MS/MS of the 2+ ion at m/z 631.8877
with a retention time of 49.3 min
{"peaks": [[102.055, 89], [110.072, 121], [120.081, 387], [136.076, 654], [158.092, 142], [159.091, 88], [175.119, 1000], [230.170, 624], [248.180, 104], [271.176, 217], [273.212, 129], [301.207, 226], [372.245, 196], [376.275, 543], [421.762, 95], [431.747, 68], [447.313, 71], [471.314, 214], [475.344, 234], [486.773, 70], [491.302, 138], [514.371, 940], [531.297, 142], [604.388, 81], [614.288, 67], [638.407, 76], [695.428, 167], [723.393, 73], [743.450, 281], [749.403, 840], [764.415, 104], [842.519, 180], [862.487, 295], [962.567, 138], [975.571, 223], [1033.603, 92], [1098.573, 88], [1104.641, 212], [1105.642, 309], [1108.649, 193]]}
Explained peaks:
175.119 → y1+ +R
514.371 → y4+ +LLL
962.567 → y8+
301.207 → b1+ +(tmt)-A
372.245 → b2+ +A
471.314 → b3+ +V
749.403 → b5+ +YD
862.487 → b6+ +L
975.571 → b7+ +L
158.092 → y1-NH3+
271.176 → y2-NH3+
273.212 → a1+
136.076 → immonium Y
230.170 → intact tag
ID: (tmt)-AAVYDLLLR [confident, 99%]
Mods: a TMT 6/10/11-plex tag on the N-terminus
Explained intensity: 59%
Residues the ladder does not order: Y4-D5

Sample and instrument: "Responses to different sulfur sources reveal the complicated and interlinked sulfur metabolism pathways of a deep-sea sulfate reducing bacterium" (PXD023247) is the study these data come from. The sample was sourced from Oceanidesulfovibrio marinus. Conditions of this sample: run type: fraction series; strain: CS1; material: cells. Digestion was done with trypsin. The instrument was Q Exactive Plus, and the fragmentation method was HCD.